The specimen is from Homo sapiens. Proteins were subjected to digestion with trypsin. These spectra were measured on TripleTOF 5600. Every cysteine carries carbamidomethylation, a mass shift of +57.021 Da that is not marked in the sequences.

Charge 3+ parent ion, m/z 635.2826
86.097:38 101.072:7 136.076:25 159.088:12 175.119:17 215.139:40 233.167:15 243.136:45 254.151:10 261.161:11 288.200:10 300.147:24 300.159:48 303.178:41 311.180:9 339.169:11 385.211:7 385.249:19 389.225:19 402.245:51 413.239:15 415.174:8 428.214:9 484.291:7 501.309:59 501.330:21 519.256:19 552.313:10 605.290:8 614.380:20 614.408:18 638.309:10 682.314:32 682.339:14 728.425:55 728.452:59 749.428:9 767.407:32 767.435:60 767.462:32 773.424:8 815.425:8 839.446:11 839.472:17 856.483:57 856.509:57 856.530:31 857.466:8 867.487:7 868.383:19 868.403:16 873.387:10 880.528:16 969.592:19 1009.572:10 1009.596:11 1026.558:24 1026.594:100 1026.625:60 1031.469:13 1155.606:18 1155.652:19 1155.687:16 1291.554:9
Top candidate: EGIDPTPYYWYTDQR (prob. 0.99)
Mods: none
Molecular formula: C88H118N20O28
Precursor mass error: -8.6 ppm
Explained intensity: 19%
Cleavages seen: 9 of 14
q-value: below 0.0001
Ions assigned:
y1: 175.119
y2: 303.178
y4: 519.256
y5: 682.314
y6: 868.403
y7: 1031.469
y9: 1291.554
b3: 300.159
b4: 415.174
b8: 873.387
immonium L/I: 86.097
immonium Q: 101.072
immonium Y: 136.076